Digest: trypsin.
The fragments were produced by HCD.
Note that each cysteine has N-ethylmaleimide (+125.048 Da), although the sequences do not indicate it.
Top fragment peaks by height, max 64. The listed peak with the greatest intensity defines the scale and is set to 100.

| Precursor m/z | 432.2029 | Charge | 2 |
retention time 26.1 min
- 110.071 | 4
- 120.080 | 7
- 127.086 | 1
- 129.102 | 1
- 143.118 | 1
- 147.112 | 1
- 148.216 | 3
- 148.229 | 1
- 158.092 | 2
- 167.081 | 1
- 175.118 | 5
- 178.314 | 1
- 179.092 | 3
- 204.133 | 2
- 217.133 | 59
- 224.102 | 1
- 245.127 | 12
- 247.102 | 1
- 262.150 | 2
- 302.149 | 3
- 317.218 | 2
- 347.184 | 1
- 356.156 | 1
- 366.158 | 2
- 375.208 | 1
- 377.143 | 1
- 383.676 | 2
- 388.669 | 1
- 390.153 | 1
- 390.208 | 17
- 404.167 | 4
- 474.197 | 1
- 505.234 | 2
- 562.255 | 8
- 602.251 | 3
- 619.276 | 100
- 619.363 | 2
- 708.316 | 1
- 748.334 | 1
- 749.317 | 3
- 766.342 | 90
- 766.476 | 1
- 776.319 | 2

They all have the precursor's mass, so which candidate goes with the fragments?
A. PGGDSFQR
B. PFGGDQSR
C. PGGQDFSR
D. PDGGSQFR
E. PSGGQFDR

Candidate B. Matching the b and y ions to the spectrum gives 3 for A, 12 for B, 5 for C, 3 for D and 3 for E.

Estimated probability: 0.99
Matched peaks: 120.080 imm(F), 158.092 y1-NH3, 175.118 y1, 217.133 a2, 245.127 b2, 262.150 y2, 302.149 b3, 377.143 int FGGD, 383.676 y7 2+, 390.208 y3, 474.197 b5, 505.234 y4, 562.255 y5, 602.251 b6, 619.276 y6, 748.334 y7-H2O, 749.317 y7-NH3, 766.342 y7